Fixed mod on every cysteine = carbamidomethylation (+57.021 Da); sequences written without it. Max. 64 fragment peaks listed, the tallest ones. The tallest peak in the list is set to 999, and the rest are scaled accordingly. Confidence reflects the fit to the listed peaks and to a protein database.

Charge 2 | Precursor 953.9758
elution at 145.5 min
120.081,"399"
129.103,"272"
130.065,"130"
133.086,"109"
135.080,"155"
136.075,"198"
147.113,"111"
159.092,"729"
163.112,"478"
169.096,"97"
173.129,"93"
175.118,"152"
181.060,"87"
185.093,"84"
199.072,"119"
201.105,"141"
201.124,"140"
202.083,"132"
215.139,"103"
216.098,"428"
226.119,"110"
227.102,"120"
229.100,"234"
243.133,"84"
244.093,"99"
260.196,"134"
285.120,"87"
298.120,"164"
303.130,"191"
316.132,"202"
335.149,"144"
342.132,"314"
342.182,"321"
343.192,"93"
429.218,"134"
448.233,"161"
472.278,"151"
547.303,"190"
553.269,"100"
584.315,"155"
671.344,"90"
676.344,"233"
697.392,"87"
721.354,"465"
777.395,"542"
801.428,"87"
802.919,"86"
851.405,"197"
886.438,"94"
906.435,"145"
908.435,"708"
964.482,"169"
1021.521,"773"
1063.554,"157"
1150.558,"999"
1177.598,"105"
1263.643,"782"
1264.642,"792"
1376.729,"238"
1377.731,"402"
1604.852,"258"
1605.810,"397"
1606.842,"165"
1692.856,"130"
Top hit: SQSPMLLELMTEVLCR
Conf.: almost certain
Modifications: only the fixed ones; Chemical formula: C80H139N21O26S3; Explained intensity: 55%; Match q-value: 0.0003; Protein: DNA-dependent protein kinase catalytic subunit (PRKDC, P78527); Protein's organism: Homo sapiens; Specificity: one end was not made by the enzyme; Stretches of unproven order: S1-Q2, P4-M5
Peak identities:
175.12: y1
185.09: int(SP)
199.07: b2-NH3
201.11: int(PM-CO)
215.14: int(LE-CO)
216.10: b2
229.10: int(PM)
243.13: int(LE)
285.12: b3-H2O
298.12: int(SPM-H2O)
303.13: b3
316.13: int(SPM)
335.15: y2
342.18: int(PML)
429.22: int(SPML)
448.23: y3
547.30: y4
584.32: int(PMLLE)
676.34: y5
697.39: int(PMLLEL)
777.40: y6
802.92: y13^2+
886.44: b8
908.44: y7
1021.52: y8
1150.56: y9
1263.64: y10
1264.64: y10 13C
1376.73: y11

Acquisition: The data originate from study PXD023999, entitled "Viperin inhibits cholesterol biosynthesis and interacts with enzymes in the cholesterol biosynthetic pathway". The specimen is from Homo sapiens. Sample details: strain: HEK293T; material: cells; genotype: 3x-FLAG-viperin overexpression; treatment: anti-FLAG pull-down; extract: anti-FLAG immunoprecipitation. Protease for the digest: trypsin. Fragmentation: HCD; instrument: Orbitrap Fusion.